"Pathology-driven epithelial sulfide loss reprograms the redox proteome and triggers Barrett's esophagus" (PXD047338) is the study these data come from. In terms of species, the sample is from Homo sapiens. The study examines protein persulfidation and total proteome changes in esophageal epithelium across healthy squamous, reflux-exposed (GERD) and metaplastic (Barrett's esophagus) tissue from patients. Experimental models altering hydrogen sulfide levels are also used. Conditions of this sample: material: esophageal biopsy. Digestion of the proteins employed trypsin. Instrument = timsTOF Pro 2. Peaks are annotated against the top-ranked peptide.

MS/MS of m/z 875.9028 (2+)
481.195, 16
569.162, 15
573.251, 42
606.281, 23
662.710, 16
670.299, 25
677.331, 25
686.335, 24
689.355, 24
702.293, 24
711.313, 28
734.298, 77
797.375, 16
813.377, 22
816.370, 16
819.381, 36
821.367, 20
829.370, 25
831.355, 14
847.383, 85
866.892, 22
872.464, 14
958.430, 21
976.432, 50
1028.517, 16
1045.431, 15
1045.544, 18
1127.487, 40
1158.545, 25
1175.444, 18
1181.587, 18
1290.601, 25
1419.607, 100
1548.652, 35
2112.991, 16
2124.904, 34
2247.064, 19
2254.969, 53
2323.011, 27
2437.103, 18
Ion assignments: 734.298 b6, 847.383 b7 +I, 976.432 b8 +E, 1290.601 b11 +SLN, 1419.607 b12 +E, 1548.652 b13 +E, 670.299 b6-CH4SO, 829.370 b7-H2O, 958.430 b8-H2O, 1045.431 b9-H2O, 1158.545 b10-H2O, 866.892 prec-H2O++
Likeliest peptide: TDLEM[Oxidation]QIESLNEELA
Reliability: 85%
Other possibilities: n/a
PTMs: oxidation on M5 | Formula: C72H119N17O31S | Mass error: -3.9 ppm | Share of listed intensity explained: 44% | Cleavages seen: 6 of 14 | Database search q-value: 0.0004 | Residues the ladder does not order: T1-Q6, S9-N11, L14-A15